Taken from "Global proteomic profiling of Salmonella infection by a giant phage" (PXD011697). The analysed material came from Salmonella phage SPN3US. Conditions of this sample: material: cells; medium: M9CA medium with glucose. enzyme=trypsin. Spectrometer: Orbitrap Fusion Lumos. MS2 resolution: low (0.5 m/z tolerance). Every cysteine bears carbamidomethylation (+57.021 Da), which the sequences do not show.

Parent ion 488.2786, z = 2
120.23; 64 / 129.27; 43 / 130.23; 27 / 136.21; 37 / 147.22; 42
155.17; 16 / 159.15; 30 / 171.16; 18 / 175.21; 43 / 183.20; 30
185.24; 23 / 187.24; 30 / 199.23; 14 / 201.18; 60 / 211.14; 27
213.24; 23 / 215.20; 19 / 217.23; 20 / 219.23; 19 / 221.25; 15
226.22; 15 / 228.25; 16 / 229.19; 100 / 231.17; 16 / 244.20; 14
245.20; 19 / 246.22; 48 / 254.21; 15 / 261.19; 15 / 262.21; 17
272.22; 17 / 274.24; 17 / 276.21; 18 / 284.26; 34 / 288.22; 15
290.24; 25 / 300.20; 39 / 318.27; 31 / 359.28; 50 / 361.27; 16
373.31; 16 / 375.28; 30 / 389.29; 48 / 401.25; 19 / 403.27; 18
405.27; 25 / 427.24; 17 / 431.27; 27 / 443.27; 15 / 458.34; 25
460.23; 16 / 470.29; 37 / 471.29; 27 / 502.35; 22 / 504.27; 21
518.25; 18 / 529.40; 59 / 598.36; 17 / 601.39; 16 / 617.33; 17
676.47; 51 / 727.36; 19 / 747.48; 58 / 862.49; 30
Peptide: (+42.01)-ADAFAVIVK
Certainty: 85%
Also possible: something unlisted, probability 15%
Modifications: acetylation on the N-terminus
Chemical formula: C46H74N10O13
Calculated mass: 974.5437 Da
Error: -1.1 ppm
Explained intensity: 40%
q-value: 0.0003
What each peak is:
229.19  b2
120.23  imm. F
201.18  a2
529.40  y5
747.48  y7
676.47  y6
359.28  y3
246.22  y2
147.22  y1
300.20  b3
862.49  y8
211.14  b2-H2O
458.34  y4
518.25  b5
272.22  a3
617.33  b6
228.25  y2-H2O